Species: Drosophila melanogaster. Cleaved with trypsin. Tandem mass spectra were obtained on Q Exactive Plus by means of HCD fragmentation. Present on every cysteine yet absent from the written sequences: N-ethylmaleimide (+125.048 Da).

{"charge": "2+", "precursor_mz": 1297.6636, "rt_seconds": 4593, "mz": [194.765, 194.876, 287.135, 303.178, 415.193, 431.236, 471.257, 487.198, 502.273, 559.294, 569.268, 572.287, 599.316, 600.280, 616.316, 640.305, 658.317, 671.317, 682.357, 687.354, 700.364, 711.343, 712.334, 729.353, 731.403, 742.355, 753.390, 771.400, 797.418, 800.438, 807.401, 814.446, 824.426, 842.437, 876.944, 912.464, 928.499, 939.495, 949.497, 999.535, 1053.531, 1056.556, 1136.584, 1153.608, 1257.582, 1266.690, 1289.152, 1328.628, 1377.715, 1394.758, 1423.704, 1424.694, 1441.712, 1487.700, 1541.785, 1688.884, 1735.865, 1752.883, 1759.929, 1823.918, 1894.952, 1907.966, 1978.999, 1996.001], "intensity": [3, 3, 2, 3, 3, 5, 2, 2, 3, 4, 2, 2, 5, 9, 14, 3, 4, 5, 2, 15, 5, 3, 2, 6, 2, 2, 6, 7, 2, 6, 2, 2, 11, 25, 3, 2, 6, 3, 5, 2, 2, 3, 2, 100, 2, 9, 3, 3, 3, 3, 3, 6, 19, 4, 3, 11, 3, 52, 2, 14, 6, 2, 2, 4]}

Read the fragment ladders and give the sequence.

Precursor (2+) at m/z 1297.6636: neutral mass 2593.313 Da.

y ladder (C-terminus first), start = water + proton (19.018):
y2 303.178: +284.160 = tentatively Q + R, order unknown
y3 431.236: +128.058 = Q
y4 502.273: +71.037 = A
y5 559.294: +57.021 = G
y6 616.316: +57.022 = G
y7 687.354: +71.038 = A
y8 800.438: +113.084 = L/I
y9 928.499: +128.061 = Q
y10 999.535: +71.036 = A
y11 1056.556: +57.021 = G
y12 1153.608: +97.052 = P
y13 1266.690: +113.082 = L/I
y14 1394.758: +128.068 = Q
y15 1541.785: +147.027 = M(+15.99)
y17 1752.883: +211.098 = tentatively N + P, order unknown
y18 1823.918: +71.035 = A
y19 1894.952: +71.034 = A
y20 1996.001: +101.049 = T
Remaining mass between the last y ion and MH+: 598.32 = unidentified residues

b ladder (N-terminus first), start = proton (1.007):
b? 471.257: +470.250 = unidentified residues
b? 599.316: +128.059 = Q
b? 700.364: +101.048 = T
b? 771.400: +71.036 = A
b? 842.437: +71.037 = A
b? 939.495: +97.058 = P
b? 1053.531: +114.036 = N
b? 1328.628: +275.097 = tentatively M(+15.99) + Q, order unknown
b? 1441.712: +113.084 = L/I
b? 1907.966: +466.254 = unidentified residues
b? 1978.999: +71.033 = A

The steps fix {470.250}QTAAPNM[+15.9949]QLPGAQLAGGAQ{284.160}, where a mass stands for residues that they leave open. Mass does not tell L from I, so L stands for either.

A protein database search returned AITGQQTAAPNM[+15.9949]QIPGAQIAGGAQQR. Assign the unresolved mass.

470.250 = AITGQ (calculated 470.249)
284.160 = QR (calculated 284.160)
Its calculated mass is 2593.303 Da, and the precursor gives 2593.313.

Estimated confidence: 99%
Identified fragments: 303.178 -> y2+, 431.236 -> y3+, 502.273 -> y4+, 559.294 -> y5+, 616.316 -> y6+, 687.354 -> y7+, 800.438 -> y8+, 928.499 -> y9+, 999.535 -> y10+, 1056.556 -> y11+, 1153.608 -> y12+, 1266.690 -> y13+, 1394.758 -> y14+, 1541.785 -> y15+, 1752.883 -> y17+, 876.944 -> y17++, 1823.918 -> y18+, 912.464 -> y18++, 1894.952 -> y19+, 1996.001 -> y20+, 471.257 -> b5+, 599.316 -> b6+, 700.364 -> b7+, 771.400 -> b8+, 842.437 -> b9+, 939.495 -> b10+, 1053.531 -> b11+, 1328.628 -> b13+, 1441.712 -> b14+, 1907.966 -> b19+, 1978.999 -> b20+, 1136.584 -> y12-NH3+, 1377.715 -> y14-NH3+, 1688.884 -> y17-CH4SO+, 1735.865 -> y17-NH3+, 1759.929 -> y18-CH4SO+, 682.357 -> b7-H2O+, 753.390 -> b8-H2O+, 824.426 -> b9-H2O+, 1423.704 -> b14-H2O+, 1424.694 -> b14-NH3+, 814.446 -> a9+, 1289.152 -> precursor-NH3++, 287.135 -> int TGQ, 415.193 -> int TGQQ, 487.198 -> int PNM[+15.9949]Q, 600.280 -> int PNM[+15.9949]QI